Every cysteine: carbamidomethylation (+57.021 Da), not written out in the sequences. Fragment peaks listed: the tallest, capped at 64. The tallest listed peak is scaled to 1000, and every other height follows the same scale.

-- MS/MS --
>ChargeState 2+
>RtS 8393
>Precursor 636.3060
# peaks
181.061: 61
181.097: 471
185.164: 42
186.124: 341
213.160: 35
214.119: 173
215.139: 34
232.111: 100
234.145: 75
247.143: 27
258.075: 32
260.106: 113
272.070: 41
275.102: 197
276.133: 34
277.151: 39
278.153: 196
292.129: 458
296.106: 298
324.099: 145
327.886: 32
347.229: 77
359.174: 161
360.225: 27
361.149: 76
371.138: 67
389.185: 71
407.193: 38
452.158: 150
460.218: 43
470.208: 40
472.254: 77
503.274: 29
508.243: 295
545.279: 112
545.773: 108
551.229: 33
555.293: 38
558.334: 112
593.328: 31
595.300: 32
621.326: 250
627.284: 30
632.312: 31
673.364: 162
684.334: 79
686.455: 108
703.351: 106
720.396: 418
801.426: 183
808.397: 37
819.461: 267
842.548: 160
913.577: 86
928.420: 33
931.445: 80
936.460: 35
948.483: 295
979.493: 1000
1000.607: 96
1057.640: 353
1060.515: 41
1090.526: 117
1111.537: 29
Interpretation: YQCVVLTEMK via the M+1 peak, very likely
Modifications: only the fixed ones
Elemental formula: C55H91N13O17S2
Bond coverage: 7 of 9
Source protein: Ubiquitin-like modifier-activating enzyme 6 (UBA6, A0AVT1)
Position in protein: 154-163
Organism: Homo sapiens
Residues the ladder does not order: Y1-Q2, M9-K10
Ions assigned: 185.16 -> internal VL-CO, 213.16 -> internal VL, 215.14 -> internal LT, 232.11 -> internal CV-CO, 260.11 -> internal CV, 275.10 -> b2-NH3, 278.15 -> y2, 292.13 -> b2, 359.17 -> internal CVV, 389.19 -> y3-H2O, 407.19 -> y3, 452.16 -> b3, 472.25 -> internal CVVL, 508.24 -> y4, 545.28 -> y9-H2O++, 545.77 -> y9-NH3++, 551.23 -> b4, 621.33 -> y5, 720.40 -> y6, 819.46 -> y7, 979.49 -> y8, 1090.53 -> y9-NH3

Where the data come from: Source organism: Homo sapiens. Experimental condition: material: cell lysate tryptic digest; method: 1D RP UHPLC-MS/MS, 480 min gradient. Digestion: trypsin. Fragmentation: HCD.